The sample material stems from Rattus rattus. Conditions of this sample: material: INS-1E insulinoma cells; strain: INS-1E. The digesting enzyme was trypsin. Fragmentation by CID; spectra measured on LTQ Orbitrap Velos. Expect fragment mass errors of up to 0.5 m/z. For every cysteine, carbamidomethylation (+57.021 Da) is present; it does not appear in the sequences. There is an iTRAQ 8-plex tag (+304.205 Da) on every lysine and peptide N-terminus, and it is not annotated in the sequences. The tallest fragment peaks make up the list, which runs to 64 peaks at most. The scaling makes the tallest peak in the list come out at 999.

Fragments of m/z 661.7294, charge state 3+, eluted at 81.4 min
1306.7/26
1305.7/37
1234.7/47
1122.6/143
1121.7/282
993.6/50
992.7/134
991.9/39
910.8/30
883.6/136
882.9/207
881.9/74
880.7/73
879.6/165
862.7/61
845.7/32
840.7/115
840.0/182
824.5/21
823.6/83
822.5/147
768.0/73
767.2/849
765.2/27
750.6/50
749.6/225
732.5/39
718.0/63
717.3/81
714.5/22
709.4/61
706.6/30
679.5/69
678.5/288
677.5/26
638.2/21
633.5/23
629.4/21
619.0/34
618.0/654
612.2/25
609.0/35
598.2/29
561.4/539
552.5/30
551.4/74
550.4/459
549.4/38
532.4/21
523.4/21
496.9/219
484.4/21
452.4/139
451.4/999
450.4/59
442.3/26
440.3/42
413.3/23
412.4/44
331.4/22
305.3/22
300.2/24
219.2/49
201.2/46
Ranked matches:
* FADALGLELAQVK (confidence 0.99)
Modifications: only the fixed ones; Molecular formula: C77[13C]14H151N21[15N]2O25; Matched intensity: 74%; Bond coverage: 10 of 12; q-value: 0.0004; Source protein: Protein phosphatase 1 regulatory subunit (Ppp1r3d, D3ZZ26); Location: 85-97; Residues whose order the peaks leave open: F1-A2, D3-A4
Interpreted peaks:
451.4	y1+
767.2	b12++
618.0	b9++
561.4	b8++
550.4	y2+
678.5	y3+
1121.7	b8+
749.6	y4+
879.6	b6+
822.5	b5+
1122.6	b8+ isotope
992.7	b7+
823.6	b5+ isotope
717.3	b11++
551.4	y2+ isotope
880.7	b6+ isotope
679.5	y3+ isotope
862.7	y5+
709.4	b4+
993.6	b7+ isotope
750.6	y4+ isotope
1234.7	b9+
440.3	b6++
732.5	y4-NH3+
1305.7	b10+
609.0	b9-H2O++
1306.7	b10+ isotope
523.4	b2+
532.4	y2-H2O+